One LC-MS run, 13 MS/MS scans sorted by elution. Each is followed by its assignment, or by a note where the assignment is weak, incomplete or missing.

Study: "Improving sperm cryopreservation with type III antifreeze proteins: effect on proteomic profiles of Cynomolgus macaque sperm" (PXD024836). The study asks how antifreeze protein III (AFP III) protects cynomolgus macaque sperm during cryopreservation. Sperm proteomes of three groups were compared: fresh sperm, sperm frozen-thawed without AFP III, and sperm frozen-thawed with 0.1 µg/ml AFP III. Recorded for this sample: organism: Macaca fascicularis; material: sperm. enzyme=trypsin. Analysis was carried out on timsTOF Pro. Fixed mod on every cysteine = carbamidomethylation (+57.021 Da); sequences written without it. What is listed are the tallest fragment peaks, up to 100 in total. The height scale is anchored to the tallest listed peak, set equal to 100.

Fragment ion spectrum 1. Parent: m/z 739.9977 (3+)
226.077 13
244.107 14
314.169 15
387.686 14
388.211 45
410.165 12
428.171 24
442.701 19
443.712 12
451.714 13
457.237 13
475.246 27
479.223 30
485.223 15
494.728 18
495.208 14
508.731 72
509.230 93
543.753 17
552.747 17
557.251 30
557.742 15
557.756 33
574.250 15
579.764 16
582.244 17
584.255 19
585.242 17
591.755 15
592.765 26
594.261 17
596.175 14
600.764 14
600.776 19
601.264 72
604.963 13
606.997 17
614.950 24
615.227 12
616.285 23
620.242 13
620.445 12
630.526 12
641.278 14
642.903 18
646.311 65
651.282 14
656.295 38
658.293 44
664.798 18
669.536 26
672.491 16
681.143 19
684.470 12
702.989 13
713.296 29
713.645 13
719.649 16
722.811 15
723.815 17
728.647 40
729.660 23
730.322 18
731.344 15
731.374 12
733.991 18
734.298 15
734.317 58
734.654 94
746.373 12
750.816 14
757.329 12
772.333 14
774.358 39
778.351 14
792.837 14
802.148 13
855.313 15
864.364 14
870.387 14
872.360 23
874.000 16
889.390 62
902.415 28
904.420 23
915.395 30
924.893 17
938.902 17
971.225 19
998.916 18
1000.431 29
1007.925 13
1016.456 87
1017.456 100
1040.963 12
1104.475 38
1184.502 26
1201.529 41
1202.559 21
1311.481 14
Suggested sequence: GGQVHHGTQNPSQDQGNSPSGK with an M+1 precursor
Est. probability: 90%
Also possible: none
Fragment ions: b3-NH3+ at 226.08, b8++ at 387.69, y4+ at 388.21, int(PSQD) at 428.17, b9-H2O++ at 442.70, b9++ at 451.71, y5-H2O+ at 457.24, y5+ at 475.25, b10++ at 508.73, y10++ at 509.23, y11++ at 552.75, b11++ at 557.25, b11++ isotope at 557.76, y12-NH3++ at 592.77, b12++ at 600.78, y12++ at 601.26, b6+ at 616.29, y7+ at 646.31, b7-NH3+ at 656.30, y13++ at 658.29, b13++ at 664.80, p-NH3+++ at 733.99, b8-NH3+ at 757.33, b8+ at 774.36, y16-NH3++ at 792.84, y9-NH3+ at 872.36, y9+ at 889.39, b9+ at 902.42, b18++ at 915.40, b20-NH3++ at 998.92, y10-NH3+ at 1000.43, b10+ at 1016.46, y10+ at 1017.46, y11+ at 1104.48, y12-NH3+ at 1184.50, y12+ at 1201.53

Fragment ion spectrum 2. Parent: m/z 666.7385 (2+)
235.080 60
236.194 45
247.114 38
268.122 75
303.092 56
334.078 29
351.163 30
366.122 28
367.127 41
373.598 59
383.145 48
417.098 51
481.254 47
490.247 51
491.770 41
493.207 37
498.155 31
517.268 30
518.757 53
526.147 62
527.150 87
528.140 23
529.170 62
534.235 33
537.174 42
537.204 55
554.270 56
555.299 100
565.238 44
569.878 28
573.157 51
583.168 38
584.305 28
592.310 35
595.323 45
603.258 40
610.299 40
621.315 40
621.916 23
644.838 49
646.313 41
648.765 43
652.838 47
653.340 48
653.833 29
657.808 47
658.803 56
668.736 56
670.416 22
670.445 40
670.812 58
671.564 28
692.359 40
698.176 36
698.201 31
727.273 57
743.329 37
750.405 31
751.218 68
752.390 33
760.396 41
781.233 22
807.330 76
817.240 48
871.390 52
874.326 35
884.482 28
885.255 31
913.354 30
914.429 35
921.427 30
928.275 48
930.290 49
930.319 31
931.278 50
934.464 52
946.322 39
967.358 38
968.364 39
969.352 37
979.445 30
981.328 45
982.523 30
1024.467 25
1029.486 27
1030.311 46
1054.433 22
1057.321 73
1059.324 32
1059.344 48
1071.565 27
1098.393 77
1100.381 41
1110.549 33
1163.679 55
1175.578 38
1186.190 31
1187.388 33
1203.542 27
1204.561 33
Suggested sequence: HN[Ammonia-loss]MCGDTEEEK
Est. probability: 75%
Also possible: none
Fragment ions: b2+ at 235.08, b3+ at 366.12, a4+ at 498.16, b4+ at 526.15, b9++ at 529.17, y4+ at 534.24, b5+ at 583.17, b6+ at 698.20, b7-H2O+ at 781.23, y7+ at 807.33, b8+ at 928.28, y8+ at 967.36, y8+ isotope at 968.36, b9+ at 1057.32, y9+ at 1098.39

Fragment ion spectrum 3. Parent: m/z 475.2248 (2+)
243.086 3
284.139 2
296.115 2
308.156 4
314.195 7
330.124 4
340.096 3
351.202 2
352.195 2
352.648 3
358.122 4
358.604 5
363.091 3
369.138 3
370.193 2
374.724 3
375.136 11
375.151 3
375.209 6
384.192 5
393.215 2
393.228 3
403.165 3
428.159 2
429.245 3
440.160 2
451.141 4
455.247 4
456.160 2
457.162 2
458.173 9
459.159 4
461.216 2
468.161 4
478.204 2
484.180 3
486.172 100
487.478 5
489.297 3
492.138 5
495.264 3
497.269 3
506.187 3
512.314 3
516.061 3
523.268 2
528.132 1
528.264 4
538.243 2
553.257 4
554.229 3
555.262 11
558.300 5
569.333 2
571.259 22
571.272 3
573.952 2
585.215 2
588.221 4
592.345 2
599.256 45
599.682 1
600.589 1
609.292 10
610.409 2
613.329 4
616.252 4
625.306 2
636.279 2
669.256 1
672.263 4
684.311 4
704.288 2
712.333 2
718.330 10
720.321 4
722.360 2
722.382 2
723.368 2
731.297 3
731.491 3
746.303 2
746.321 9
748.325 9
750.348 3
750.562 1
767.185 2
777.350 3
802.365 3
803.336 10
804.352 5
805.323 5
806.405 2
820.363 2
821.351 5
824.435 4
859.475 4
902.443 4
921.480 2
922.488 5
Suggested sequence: none found

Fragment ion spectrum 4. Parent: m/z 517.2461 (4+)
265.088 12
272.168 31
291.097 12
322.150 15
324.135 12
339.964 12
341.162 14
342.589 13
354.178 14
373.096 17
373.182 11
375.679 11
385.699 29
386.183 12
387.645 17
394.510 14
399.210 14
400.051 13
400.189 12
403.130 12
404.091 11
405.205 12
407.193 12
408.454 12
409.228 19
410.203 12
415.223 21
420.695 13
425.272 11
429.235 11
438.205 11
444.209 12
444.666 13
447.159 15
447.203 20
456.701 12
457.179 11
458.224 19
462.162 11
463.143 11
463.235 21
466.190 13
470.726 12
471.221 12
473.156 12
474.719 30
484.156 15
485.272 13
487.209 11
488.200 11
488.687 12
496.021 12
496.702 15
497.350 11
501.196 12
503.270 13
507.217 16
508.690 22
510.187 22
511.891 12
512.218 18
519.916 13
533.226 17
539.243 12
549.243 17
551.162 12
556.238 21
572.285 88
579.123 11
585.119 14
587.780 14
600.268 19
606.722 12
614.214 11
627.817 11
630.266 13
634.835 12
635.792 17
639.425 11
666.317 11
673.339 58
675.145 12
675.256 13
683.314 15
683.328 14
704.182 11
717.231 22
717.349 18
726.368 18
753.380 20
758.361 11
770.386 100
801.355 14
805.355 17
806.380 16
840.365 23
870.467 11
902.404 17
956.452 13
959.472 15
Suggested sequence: AHTFPQQHYWPTYHPR
Est. probability: 75%
Also possible: none
Fragment ions: y2+ at 272.17, int(FPQ) at 373.18, y6++ at 385.70, y3+ at 409.23, y4+ at 572.29, y5+ at 673.34, y6-NH3+ at 753.38, y6+ at 770.39, int(PQQHYW) at 840.37, y7+ at 956.45

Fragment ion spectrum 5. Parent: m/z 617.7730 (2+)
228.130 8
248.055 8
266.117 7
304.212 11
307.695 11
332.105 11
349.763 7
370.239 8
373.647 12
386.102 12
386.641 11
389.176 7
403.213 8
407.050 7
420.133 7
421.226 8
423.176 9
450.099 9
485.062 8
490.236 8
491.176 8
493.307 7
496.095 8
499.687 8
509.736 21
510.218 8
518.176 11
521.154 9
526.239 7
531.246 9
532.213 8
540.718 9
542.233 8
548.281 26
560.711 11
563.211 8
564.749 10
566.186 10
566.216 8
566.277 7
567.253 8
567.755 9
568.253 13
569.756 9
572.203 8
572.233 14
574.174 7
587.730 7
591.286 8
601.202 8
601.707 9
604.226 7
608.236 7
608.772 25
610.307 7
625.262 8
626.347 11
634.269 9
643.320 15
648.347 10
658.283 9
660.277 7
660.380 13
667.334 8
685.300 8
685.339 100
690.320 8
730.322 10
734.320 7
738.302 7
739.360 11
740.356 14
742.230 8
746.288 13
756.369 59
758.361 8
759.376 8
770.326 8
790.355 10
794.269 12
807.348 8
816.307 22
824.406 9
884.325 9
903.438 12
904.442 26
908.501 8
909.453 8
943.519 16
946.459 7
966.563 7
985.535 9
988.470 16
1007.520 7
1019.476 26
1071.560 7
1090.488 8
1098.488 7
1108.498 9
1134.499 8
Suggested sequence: TDDFAHEMIR
Est. probability: 99%
Also possible: none
Fragment ions: b3+ at 332.11, y8++ at 509.74, y4+ at 548.28, y9++ at 567.25, y9++ isotope at 567.76, y9++ 2nd isotope at 568.25, p-H2O++ at 608.77, y5-H2O+ at 667.33, y5+ at 685.34, y6+ at 756.37, b7+ at 816.31, y7+ at 903.44

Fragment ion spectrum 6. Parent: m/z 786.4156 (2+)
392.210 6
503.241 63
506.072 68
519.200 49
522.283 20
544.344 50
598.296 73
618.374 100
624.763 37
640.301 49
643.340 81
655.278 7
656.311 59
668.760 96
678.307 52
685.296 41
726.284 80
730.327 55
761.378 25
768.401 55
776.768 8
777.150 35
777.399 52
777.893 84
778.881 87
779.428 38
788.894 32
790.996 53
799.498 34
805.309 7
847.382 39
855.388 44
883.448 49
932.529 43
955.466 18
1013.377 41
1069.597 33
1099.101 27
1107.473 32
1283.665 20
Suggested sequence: LSSNTHSQVLLTGSK
Est. probability: 80%
Also possible: none
Fragment ions: y4+ at 392.21, b5+ at 503.24, y6+ at 618.37, b6+ at 640.30, p-H2O++ at 777.40, p-NH3++ at 777.89, b8+ at 855.39, y9+ at 932.53, y10+ at 1069.60

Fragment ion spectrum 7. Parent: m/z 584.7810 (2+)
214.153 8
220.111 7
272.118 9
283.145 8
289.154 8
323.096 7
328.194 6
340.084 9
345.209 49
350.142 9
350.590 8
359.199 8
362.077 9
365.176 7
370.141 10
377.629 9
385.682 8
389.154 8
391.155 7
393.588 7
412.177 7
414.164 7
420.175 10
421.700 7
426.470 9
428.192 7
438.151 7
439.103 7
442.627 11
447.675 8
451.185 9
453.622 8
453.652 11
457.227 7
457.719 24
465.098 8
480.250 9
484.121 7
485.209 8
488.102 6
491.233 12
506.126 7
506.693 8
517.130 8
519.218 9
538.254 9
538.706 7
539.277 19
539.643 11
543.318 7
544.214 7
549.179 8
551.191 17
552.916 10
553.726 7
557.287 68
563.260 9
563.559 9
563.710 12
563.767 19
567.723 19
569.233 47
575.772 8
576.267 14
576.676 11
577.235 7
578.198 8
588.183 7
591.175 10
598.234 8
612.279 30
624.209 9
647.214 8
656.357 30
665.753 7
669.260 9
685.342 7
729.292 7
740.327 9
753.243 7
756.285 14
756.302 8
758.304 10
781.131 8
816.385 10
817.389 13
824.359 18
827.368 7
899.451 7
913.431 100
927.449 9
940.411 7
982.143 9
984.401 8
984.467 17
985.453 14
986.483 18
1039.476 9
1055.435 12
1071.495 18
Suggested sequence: PSAPCVPDPTK
Est. probability: 99%
Also possible: none
Fragment ions: y3+ at 345.21, int(APCV) at 428.19, y8++ at 457.23, y5-H2O+ at 539.28, y5+ at 557.29, int(PCVPD) at 569.23, p-H2O++ at 575.77, p-NH3++ at 576.27, b6+ at 612.28, y6+ at 656.36, y7+ at 816.39, b8+ at 824.36, y8+ at 913.43, y9+ at 984.47, y10+ at 1071.50

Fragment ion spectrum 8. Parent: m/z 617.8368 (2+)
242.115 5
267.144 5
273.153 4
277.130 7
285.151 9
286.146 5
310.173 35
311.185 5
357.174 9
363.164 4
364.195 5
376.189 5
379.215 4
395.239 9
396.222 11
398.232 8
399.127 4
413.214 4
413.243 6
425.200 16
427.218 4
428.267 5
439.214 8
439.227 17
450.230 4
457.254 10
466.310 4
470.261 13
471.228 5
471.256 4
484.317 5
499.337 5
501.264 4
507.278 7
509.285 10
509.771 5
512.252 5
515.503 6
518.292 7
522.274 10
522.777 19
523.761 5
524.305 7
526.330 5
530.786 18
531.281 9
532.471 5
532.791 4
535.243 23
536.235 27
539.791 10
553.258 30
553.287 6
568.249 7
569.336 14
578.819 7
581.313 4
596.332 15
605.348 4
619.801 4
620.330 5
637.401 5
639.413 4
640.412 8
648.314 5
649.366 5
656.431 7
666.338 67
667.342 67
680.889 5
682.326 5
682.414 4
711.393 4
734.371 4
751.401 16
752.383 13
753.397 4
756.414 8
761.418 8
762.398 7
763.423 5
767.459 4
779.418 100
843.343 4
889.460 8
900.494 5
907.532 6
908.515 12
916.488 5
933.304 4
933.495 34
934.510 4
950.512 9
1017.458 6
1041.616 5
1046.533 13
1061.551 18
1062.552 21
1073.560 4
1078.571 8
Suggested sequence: GVQK[Carbamyl]ILQDYK
Est. probability: 90%
Also possible: none
Fragment ions: b3-H2O+ at 267.14, b3+ at 285.15, y2+ at 310.17, int(LQD) at 357.17, int(QK[Carbamyl]I) at 413.24, y3+ at 425.20, b4-NH3+ at 439.23, int(QK[Carbamyl]IL) at 526.33, y8-H2O++ at 530.79, y8-NH3++ at 531.28, y4-H2O+ at 535.24, y4-NH3+ at 536.24, y8++ at 539.79, y4+ at 553.26, b5+ at 569.34, y5-H2O+ at 648.31, y5+ at 666.34, b6+ at 682.41, y6-H2O+ at 761.42, y6-NH3+ at 762.40, y6+ at 779.42, y7-NH3+ at 933.50, y7+ at 950.51, y8-NH3+ at 1061.55, y8-NH3+ isotope at 1062.55, y8+ at 1078.57

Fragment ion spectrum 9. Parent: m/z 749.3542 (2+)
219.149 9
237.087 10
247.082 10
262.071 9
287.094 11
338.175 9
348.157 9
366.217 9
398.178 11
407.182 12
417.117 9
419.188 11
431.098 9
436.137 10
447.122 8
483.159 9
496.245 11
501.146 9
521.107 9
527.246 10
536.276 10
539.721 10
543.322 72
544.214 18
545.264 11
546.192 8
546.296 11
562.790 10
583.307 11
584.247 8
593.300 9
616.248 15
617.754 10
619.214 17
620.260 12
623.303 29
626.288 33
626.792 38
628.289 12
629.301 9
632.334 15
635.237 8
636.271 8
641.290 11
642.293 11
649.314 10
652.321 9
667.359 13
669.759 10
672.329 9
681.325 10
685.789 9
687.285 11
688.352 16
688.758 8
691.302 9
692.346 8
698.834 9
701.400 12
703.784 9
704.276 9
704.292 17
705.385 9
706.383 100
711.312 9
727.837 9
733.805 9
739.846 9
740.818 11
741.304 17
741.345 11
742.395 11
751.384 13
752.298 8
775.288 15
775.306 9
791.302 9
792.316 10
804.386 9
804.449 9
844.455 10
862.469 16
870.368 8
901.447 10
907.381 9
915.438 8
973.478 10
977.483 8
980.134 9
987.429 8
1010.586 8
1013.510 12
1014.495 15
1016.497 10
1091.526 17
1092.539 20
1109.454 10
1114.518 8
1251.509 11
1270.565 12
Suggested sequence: FVCNDGVYPAISR
Est. probability: 90%
Also possible: none
Fragment ions: a2+ at 219.15, y5+ at 543.32, b5-NH3+ at 619.21, y11++ at 626.29, y11++ isotope at 626.79, y6+ at 706.38, b7-NH3+ at 775.31, y8-H2O+ at 844.46, y8+ at 862.47, y9+ at 977.48, y10+ at 1091.53, y10+ isotope at 1092.54

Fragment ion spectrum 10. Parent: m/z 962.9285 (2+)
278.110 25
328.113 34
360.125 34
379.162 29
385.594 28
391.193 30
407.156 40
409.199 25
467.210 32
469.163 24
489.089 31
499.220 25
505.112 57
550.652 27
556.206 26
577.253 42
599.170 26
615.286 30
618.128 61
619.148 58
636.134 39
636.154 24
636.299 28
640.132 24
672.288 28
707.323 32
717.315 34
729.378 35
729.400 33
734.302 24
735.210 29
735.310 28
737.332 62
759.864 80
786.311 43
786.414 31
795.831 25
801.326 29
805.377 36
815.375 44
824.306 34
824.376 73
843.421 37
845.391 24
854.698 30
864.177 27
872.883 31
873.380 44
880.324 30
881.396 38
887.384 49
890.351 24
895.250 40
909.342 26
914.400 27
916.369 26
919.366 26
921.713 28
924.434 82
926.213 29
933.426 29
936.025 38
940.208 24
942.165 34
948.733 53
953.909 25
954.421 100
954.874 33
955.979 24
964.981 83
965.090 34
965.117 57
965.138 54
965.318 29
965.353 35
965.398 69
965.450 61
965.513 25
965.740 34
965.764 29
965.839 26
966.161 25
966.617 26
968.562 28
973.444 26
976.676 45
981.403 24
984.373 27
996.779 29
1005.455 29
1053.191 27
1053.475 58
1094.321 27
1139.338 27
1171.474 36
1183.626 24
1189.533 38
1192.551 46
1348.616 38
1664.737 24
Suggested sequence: YNEQSLHESLFGEESR
Est. probability: 70%
Also possible: none
Fragment ions: b2+ at 278.11, a3+ at 379.16, y3+ at 391.19, b3+ at 407.16, y5+ at 577.25, b6-H2O+ at 717.32, y13++ at 759.86, y14-H2O++ at 815.38, y14++ at 824.38, y15-NH3++ at 872.88, y15-NH3++ isotope at 873.38, y15++ at 881.40, y8+ at 924.43, p-H2O++ at 953.91, p-NH3++ at 954.42, y9+ at 1053.48, b11+ at 1348.62

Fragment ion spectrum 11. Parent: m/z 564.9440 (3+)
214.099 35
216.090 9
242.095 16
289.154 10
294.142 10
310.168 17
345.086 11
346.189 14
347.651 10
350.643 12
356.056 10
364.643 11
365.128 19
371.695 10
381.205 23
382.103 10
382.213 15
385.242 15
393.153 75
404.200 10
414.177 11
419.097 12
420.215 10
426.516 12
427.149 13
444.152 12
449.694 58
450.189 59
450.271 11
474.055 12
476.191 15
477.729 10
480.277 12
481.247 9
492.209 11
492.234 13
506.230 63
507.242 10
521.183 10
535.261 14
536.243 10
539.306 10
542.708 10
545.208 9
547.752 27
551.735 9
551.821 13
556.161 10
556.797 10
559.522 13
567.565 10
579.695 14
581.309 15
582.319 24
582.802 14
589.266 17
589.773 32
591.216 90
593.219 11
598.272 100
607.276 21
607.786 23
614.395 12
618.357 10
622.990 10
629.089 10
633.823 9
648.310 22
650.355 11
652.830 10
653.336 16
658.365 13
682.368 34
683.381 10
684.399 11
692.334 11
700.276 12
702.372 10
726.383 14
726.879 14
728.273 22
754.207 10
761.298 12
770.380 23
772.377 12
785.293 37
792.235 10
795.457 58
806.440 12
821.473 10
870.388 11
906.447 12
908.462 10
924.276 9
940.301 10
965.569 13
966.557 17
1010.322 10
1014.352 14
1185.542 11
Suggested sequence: CVFSD[Dehydrated]HGLLTTVAYK
Est. probability: 25%
Also possible: CVFS[Dehydrated]DHGLLTTVAYK (20%)
Positional isomers that this scan does not fully resolve.
Fragment ions (first sequence): b2-H2O+ at 242.10, y2+ at 310.17, b6++ at 364.64, y3+ at 381.21, int(GLLT) at 385.24, b7++ at 393.15, b8++ at 449.69, b4-H2O+ at 476.19, y4+ at 480.28, b9++ at 506.23, b10-H2O++ at 547.75, y10++ at 551.82, b5+ at 591.22, b11-H2O++ at 598.27, b11++ at 607.28, y6+ at 682.37, b13++ at 692.33, a6+ at 700.28, b6+ at 728.27, b7+ at 785.29, y7+ at 795.46, y9+ at 965.57

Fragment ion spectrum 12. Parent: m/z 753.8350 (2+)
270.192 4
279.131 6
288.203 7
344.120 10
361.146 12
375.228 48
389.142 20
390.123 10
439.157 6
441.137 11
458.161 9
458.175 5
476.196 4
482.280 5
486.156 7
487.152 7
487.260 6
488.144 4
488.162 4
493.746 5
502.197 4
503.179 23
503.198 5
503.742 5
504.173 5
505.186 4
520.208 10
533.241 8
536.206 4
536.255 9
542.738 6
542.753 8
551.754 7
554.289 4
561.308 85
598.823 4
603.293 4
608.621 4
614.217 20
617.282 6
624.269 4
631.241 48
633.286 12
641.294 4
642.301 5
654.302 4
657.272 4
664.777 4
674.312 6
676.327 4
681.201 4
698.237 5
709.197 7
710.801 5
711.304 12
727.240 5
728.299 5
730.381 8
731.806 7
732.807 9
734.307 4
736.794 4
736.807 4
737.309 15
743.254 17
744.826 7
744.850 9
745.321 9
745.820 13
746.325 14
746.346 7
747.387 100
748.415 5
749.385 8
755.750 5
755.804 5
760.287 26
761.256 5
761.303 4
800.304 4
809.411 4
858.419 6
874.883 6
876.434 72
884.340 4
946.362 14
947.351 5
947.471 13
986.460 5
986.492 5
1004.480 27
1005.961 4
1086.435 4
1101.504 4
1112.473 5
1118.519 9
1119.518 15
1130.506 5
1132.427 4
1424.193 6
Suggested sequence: [Glu->pyro-Glu]-ENYNQEWWSLR
Est. probability: 75%
Also possible: none
Fragment ions: y2-H2O+ at 270.19, y2+ at 288.20, a3+ at 361.15, y3+ at 375.23, b3+ at 389.14, b4-NH3+ at 486.16, y7-H2O++ at 493.75, b4+ at 503.20, int(NYNQ) at 520.21, y4+ at 561.31, b5-NH3+ at 614.22, b5+ at 631.24, y9++ at 641.29, y5-NH3+ at 730.38, b6-NH3+ at 743.25, p-H2O++ at 744.83, p-NH3++ at 745.32, p-NH3++ isotope at 745.82, p-NH3++ 2nd isotope at 746.33, y5+ at 747.39, b6+ at 760.29, y6-H2O+ at 858.42, y6+ at 876.43, b7+ at 946.36, y7-H2O+ at 986.49, y7+ at 1004.48, y8-NH3+ at 1101.50, y8+ at 1118.52, b8+ at 1132.43

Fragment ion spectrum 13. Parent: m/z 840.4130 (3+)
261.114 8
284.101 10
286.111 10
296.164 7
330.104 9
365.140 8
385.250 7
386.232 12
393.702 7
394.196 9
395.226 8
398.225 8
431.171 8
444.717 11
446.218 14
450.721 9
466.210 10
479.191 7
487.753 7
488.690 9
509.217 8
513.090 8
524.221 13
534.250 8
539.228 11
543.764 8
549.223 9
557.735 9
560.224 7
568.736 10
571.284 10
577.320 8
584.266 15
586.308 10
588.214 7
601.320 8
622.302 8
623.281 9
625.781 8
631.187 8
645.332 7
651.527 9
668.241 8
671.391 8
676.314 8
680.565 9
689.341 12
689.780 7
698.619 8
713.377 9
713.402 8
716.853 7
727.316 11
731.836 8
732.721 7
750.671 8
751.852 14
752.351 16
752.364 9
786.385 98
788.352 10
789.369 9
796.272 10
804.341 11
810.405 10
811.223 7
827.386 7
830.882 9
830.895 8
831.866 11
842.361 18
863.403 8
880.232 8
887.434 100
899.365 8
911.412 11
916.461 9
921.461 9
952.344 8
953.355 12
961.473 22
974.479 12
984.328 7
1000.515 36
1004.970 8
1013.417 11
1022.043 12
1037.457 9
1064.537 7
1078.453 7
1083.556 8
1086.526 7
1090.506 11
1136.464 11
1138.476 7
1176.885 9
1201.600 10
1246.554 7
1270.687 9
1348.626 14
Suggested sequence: YNSATEGNDIALVK[Carbamyl]ITPPISCGR
Est. probability: 40%
Also possible: none
Fragment ions: b3+ at 365.14, y7++ at 393.70, int(PPIS) at 395.23, y4+ at 479.19, y10-H2O++ at 577.32, y10++ at 586.31, y6+ at 689.34, b14-NH3++ at 751.85, b14-NH3++ isotope at 752.35, y7+ at 786.39, y8+ at 887.43, b9+ at 952.34, y9+ at 1000.52, b20++ at 1064.54, b11+ at 1136.46, y11+ at 1270.69, b13+ at 1348.63